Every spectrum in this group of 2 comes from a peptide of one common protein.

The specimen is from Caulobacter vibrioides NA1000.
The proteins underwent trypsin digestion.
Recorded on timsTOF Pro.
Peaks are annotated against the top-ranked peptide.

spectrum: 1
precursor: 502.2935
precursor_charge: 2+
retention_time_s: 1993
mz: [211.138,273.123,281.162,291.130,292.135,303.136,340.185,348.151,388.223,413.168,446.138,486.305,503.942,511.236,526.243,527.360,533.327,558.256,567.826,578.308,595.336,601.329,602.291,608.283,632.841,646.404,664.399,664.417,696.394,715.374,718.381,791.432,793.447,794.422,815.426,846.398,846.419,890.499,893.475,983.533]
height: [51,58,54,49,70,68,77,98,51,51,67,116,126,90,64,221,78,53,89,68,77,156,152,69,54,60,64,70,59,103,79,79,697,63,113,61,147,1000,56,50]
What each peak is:
mz,ion
533.33,y5
696.39,y6
793.45,y7
890.50,y8
340.19,y6-NH3++
388.22,y7-H2O++
Call: IPPYSVSLK
ID confidence: very high

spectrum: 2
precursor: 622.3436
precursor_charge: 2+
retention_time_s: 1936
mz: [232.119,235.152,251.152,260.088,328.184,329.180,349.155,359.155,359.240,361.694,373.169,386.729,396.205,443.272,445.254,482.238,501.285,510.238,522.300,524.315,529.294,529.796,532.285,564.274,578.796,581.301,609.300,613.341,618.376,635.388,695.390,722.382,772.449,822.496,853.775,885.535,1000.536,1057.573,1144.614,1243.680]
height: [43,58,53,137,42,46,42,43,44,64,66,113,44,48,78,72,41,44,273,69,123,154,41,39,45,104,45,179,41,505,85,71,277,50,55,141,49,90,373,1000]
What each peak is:
mz,ion
359.24,y3
522.30,y4
635.39,y5
772.45,y6
386.73,y6++
885.54,y7
443.27,y7++
1057.57,y9
529.29,y9++
1144.61,y10
359.16,b4
609.30,b6
722.38,b7
361.69,b7++
581.30,a6
613.34,precursor-H2O++
1243.68,precursor
251.15,internal LH
260.09,internal SGD
529.80,y9++ 13C
Call: VSGDLHLYIAR
ID confidence: very high

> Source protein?
TonB-dependent receptor (CCNA_00214, A0A0H3C421).

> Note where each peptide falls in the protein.
VSGDLHLYIAR (504-514), IPPYSVSLK (583-591).

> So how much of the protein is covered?
3% of the protein: 20 of 681 residues.